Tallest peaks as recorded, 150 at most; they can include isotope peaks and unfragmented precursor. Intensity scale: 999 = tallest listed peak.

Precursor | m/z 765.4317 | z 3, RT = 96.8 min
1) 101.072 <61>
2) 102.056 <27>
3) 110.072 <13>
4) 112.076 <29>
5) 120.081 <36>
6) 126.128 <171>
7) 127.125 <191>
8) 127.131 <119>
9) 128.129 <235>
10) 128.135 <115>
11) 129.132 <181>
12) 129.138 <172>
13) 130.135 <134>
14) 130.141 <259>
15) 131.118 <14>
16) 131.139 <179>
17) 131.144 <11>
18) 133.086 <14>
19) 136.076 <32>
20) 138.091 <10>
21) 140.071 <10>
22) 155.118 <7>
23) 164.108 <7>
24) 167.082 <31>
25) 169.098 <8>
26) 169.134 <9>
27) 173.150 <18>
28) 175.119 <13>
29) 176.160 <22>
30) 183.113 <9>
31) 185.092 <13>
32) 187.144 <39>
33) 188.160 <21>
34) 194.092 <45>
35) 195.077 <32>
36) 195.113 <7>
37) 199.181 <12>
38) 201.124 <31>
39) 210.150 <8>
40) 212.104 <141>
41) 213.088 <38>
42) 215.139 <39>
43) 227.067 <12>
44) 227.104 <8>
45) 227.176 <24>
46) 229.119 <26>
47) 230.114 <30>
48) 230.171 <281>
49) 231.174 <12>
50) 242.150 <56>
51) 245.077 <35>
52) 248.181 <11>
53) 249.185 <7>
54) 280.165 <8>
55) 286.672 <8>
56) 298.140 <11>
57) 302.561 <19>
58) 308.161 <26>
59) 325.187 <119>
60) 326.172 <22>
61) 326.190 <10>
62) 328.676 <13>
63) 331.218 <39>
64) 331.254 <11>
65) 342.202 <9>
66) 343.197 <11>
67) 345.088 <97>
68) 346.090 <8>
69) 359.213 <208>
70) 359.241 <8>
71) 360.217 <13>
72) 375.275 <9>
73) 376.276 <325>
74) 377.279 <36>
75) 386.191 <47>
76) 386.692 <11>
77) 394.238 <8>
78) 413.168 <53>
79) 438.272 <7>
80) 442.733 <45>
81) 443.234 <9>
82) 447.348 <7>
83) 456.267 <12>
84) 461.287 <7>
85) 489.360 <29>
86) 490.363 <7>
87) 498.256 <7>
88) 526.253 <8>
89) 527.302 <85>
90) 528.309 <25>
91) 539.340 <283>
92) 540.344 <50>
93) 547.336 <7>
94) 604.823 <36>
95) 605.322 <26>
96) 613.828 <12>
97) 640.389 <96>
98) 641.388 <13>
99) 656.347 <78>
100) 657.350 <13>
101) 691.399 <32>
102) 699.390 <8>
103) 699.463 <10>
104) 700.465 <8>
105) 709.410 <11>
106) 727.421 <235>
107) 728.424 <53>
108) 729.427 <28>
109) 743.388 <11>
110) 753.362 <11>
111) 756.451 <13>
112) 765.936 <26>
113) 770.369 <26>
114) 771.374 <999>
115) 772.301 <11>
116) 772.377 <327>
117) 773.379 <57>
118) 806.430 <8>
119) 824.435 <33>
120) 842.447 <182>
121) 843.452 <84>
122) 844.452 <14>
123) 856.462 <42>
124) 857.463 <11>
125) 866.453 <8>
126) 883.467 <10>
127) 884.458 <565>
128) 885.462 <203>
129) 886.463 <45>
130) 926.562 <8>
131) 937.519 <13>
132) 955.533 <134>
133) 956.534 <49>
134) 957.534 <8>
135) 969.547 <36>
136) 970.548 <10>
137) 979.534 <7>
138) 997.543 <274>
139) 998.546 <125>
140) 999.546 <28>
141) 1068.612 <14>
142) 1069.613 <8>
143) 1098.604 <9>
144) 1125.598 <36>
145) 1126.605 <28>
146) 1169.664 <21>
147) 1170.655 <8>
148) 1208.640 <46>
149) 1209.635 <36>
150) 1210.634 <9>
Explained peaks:
- immonium Q, 101.072
- immonium E, 102.056
- tag reporter, 126.128
- tag reporter, 127.125
- tag reporter, 127.131
- tag reporter, 128.129
- tag reporter, 128.135
- tag reporter, 129.132
- tag reporter, 129.138
- tag reporter, 130.135
- tag reporter, 130.141
- tag reporter, 131.139
- tag reporter, 131.144
- immonium Y, 136.076
- internal-PA, 169.098
- internal-TL-CO, 187.144
- internal-IL-CO, 199.181
- internal-DI-CO, 201.124
- internal-QT-H2O, 212.104
- internal-TL, 215.139
- internal-ED-H2O, 227.067
- internal-IL, 227.176
- internal-DI, 229.119
- internal-QT, 230.114
- cleaved tag, 230.171
- cleaved tag+i, 231.174
- internal-LQ, 242.150
- internal-ED, 245.077
- internal-PAE, 298.140
- internal-LQT-H2O, 325.187
- internal-LQT-H2O+i, 326.190
- a1, 331.218
- internal-DIL, 342.202
- internal-LQT, 343.197
- b1, 359.213
- b1+i, 360.217
- y1, 376.276
- y1+i, 377.279
- internal-PAED, 413.168
- b2, 456.267
- internal-PAEDI, 526.253
- b3, 527.302
- b3+i, 528.309
- y2, 539.340
- y2+i, 540.344
- y3, 640.389
- y3+i, 641.388
- b4, 656.347
- b4+i, 657.350
- y4-H2O, 709.410
- y4, 727.421
- y4+i, 728.424
- y4+2i, 729.427
- b5-H2O, 753.362
- b5, 771.374
- b5+i, 772.377
- b5+2i, 773.379
- y5-H2O, 824.435
- y5, 842.447
- y5+i, 843.452
- y5+2i, 844.452
- a6, 856.462
- a6+i, 857.463
- b6-H2O, 866.453
- b6, 884.458
- b6+i, 885.462
- b6+2i, 886.463
- y6-H2O, 937.519
- y6, 955.533
- y6+i, 956.534
- y6+2i, 957.534
- a7, 969.547
- a7+i, 970.548
- b7-H2O, 979.534
- b7, 997.543
- b7+i, 998.546
- b7+2i, 999.546
- y7, 1068.612
- y7+i, 1069.613
- b8, 1125.598
- b8+i, 1126.605
- y8, 1169.664
- b9-H2O, 1208.640
- b9-H2O+i, 1209.635
- b9-H2O+2i, 1210.634
Likeliest peptide: [+229.1629]-EPAEDILQTLLDSTYK[+229.1629]
How sure: 90%
Mods: a TMT 6/10/11-plex tag on the N-terminus and a TMT 6/10/11-plex tag on K16 | Share of listed intensity explained: 88% | Protein match: Lanosterol 14-alpha demethylase (Cyp51a1, Q8K0C4) | Protein positions: 276-291 | Protein's organism: Mus musculus | Measured neutral mass: 2293.273 Da

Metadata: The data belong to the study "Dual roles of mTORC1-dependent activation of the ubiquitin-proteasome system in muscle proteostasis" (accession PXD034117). Sample from Mus musculus. Sample details: material: skeletal muscle. Cleavage enzyme: trypsin. What were the spectra measured on? Q Exactive HF.